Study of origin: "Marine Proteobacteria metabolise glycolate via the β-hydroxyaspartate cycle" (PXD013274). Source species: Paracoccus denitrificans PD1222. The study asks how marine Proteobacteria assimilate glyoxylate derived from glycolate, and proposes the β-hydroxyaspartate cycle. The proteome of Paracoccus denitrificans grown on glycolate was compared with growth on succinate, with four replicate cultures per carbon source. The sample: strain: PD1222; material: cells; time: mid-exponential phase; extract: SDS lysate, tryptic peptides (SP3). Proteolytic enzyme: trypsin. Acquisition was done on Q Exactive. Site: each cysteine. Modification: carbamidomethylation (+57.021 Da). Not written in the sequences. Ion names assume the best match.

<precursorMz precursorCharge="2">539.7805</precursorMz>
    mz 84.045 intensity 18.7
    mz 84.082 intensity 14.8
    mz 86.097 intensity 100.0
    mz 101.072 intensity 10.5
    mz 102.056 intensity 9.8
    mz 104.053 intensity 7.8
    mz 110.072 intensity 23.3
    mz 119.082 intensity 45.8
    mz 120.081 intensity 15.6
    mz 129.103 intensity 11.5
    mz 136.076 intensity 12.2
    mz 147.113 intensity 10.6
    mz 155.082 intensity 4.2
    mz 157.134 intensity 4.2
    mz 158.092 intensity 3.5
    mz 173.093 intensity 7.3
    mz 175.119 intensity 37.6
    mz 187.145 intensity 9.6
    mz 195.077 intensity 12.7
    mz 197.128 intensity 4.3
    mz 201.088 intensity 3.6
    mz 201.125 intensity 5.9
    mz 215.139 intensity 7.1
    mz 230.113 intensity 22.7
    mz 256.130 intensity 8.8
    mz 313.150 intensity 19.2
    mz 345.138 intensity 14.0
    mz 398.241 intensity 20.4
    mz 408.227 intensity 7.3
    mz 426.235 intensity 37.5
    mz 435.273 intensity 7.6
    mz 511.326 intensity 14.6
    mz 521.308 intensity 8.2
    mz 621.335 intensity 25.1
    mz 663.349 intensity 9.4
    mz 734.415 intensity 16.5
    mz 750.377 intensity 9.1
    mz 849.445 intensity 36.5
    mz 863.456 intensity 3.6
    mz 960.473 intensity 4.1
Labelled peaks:
175.119  y_1
435.273  y_3
621.335  y_5
734.415  y_6
849.445  y_7
230.113  b_2
345.138  b_3
158.092  y_1-NH3
960.473  y_8-NH3
84.045  imm. E-H2O
86.097  imm. L/I
101.072  imm. Q
102.056  imm. E
120.081  imm. F
Possible sequences:
#1 TQDLGEFLR (confidence 99%)
Theoretical neutral mass: 1077.5455 Da; Precursor error: +0.9 ppm; Intensity explained: 50%; From protein: Pyrimidine 5'-nucleotidase (Pden_3943, A1B915); Species: Paracoccus denitrificans; Neutral mass: 1077.546 Da